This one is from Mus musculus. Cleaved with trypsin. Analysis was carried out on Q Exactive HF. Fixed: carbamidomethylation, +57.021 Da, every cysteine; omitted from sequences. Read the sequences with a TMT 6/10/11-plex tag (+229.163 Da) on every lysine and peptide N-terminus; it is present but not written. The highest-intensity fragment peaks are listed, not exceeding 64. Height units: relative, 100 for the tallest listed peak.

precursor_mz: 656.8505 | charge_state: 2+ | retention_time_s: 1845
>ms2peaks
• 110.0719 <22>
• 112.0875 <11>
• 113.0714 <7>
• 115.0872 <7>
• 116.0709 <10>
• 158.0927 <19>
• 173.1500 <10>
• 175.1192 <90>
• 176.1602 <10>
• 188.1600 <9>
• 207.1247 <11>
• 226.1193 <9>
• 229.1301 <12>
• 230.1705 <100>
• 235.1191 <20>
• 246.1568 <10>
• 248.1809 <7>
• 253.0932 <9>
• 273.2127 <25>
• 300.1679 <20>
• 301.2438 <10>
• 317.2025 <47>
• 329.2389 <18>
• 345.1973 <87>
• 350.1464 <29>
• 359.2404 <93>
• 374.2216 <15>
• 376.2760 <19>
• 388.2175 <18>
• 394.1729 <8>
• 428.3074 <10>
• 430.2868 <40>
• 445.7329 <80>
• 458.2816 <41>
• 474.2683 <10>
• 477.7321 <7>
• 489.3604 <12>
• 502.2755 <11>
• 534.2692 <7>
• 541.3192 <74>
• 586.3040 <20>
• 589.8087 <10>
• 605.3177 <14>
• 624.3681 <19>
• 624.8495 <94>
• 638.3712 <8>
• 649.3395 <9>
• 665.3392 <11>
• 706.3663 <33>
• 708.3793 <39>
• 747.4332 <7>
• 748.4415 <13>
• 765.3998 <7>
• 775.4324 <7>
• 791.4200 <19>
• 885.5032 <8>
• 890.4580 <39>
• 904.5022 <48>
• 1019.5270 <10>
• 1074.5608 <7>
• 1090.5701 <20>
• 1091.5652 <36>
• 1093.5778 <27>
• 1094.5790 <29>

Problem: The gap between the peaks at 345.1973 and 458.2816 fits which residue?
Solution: The distance between the peaks is 113.0843, which fits the residue mass of leucine or isoleucine (L/I), 113.0841.

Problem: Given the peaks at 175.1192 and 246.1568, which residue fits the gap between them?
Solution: A gap of 71.0376 fits alanine (A), residue mass 71.0371.

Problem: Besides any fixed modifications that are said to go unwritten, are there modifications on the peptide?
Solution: Yes, the following: oxidation on M3.

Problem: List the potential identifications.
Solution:
#1 DLM[+15.9949]PHDLAR (99%)

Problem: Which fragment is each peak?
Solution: immonium H at 110.0719, immonium R-NH3 at 112.0875, y1-NH3 at 158.0927, y1 at 175.1192, y2-NH3 at 229.1301, cleaved tag at 230.1705, y2 at 246.1568, a1 at 317.2025, b1 at 345.1973, internal PHD at 350.1464, y3 at 359.2404, a2 at 430.2868, b2 at 458.2816, y4 at 474.2683, b6^2 at 477.7321, b7^2 at 534.2692, b3-CH4SO at 541.3192, b3 at 605.3177, precursor-CH4SO^2 at 624.8495, b4-CH4SO at 638.3712, y6 at 708.3793, b5-CH4SO at 775.4324, y7-CH4SO at 791.4200, b6-CH4SO at 890.4580, y8-CH4SO at 904.5022

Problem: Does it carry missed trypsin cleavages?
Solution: Zero missed sites.

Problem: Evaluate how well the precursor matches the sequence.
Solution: With a calculated m/z of 656.8477, the error comes to +4.3 ppm.

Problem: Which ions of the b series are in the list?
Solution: b1, b2, b3, b6 and b7.